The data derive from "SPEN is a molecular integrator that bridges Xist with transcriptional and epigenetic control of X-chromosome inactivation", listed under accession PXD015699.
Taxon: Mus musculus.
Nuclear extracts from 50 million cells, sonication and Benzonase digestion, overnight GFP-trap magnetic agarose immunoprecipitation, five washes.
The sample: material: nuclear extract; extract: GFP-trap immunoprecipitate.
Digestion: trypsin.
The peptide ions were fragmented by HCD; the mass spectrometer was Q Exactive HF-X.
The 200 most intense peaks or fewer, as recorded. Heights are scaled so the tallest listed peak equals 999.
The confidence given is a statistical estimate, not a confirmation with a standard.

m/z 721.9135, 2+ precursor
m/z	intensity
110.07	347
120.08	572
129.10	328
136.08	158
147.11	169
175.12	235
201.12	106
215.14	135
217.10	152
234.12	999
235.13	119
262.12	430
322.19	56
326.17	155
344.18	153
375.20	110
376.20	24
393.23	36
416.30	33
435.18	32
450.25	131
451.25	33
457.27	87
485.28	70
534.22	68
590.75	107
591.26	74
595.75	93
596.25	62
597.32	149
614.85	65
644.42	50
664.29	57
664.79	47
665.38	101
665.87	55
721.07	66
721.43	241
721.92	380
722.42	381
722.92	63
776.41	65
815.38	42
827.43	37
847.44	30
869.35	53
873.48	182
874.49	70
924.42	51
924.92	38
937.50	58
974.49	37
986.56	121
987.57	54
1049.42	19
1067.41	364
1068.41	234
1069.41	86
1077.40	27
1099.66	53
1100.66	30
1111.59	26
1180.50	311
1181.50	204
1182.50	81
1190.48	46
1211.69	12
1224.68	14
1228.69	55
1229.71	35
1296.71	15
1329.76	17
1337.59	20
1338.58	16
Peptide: ITELLNDVERLK
Match confidence: confident
Alternatives: none in contention
Modifications: none | Calculated mass: 1441.8140 Da | Mass error: -1.1 ppm | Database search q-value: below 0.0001 | Taxon: Mus musculus | Observed mass: 1441.812 Da
Assigned peaks:
m/z 129.10: y1-H2O
m/z 873.48: y7
m/z 147.11: y1
m/z 326.17: b3-H2O
m/z 344.18: b3
m/z 215.14: b2
m/z 986.56: y8
m/z 457.27: b4
m/z 874.49: y7 isotope
m/z 614.85: y10 2+
m/z 1228.69: y10
m/z 987.57: y8 isotope
m/z 1099.66: y9
m/z 644.42: y5
m/z 416.30: y3
m/z 1100.66: y9 isotope
m/z 1296.71: b11